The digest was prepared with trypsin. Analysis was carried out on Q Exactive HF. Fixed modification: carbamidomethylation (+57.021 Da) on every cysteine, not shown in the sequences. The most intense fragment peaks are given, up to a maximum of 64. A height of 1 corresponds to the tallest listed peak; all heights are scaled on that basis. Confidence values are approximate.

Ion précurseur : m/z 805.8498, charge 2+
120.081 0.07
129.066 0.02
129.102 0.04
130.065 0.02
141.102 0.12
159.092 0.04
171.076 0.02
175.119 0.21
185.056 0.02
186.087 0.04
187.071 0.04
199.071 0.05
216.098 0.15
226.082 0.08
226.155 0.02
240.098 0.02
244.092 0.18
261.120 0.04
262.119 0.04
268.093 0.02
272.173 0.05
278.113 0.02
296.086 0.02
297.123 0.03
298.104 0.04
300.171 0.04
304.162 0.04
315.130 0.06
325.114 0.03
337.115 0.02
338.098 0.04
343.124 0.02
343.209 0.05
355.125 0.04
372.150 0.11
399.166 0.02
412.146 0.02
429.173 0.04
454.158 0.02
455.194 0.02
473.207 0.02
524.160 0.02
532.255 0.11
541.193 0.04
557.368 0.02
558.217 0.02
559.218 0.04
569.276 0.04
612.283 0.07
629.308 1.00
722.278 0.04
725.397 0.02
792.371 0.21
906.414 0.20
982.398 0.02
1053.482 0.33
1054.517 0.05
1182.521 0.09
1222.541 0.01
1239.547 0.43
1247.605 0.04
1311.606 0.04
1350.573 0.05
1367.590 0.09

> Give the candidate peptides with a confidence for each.
NEQGEFNYPPMER [almost certain]

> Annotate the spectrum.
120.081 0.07 Imm-F
129.066 0.02 ?
129.102 0.04 ?
130.065 0.02 ?
141.102 0.12 ?
159.092 0.04 ?
171.076 0.02 ?
175.119 0.21 y1
185.056 0.02 ?
186.087 0.04 internal QG
187.071 0.04 internal GE
199.071 0.05 ?
216.098 0.15 a2
226.082 0.08 b2-H2O
226.155 0.02 ?
240.098 0.02 ?
244.092 0.18 b2
261.120 0.04 ?
262.119 0.04 internal FN
268.093 0.02 ?
272.173 0.05 ?
278.113 0.02 internal NY
296.086 0.02 ?
297.123 0.03 ?
298.104 0.04 ?
300.171 0.04 ?
304.162 0.04 y2
315.130 0.06 internal EQG
325.114 0.03 ?
337.115 0.02 ?
338.098 0.04 ?
343.124 0.02 ?
343.209 0.05 ?
355.125 0.04 b3-NH3
372.150 0.11 b3
399.166 0.02 ?
412.146 0.02 b4-NH3
429.173 0.04 b4
454.158 0.02 ?
455.194 0.02 internal PPME
473.207 0.02 ?
524.160 0.02 ?
532.255 0.11 y4
541.193 0.04 b5-NH3
557.368 0.02 ?
558.217 0.02 b5
559.218 0.04 ?
569.276 0.04 ?
612.283 0.07 y5-NH3
629.308 1.00 y5
722.278 0.04 ?
725.397 0.02 ?
792.371 0.21 y6
906.414 0.20 y7
982.398 0.02 b8
1053.482 0.33 y8
1054.517 0.05 ?
1182.521 0.09 y9
1222.541 0.01 ?
1239.547 0.43 y10
1247.605 0.04 ?
1311.606 0.04 ?
1350.573 0.05 y11-NH3
1367.590 0.09 ?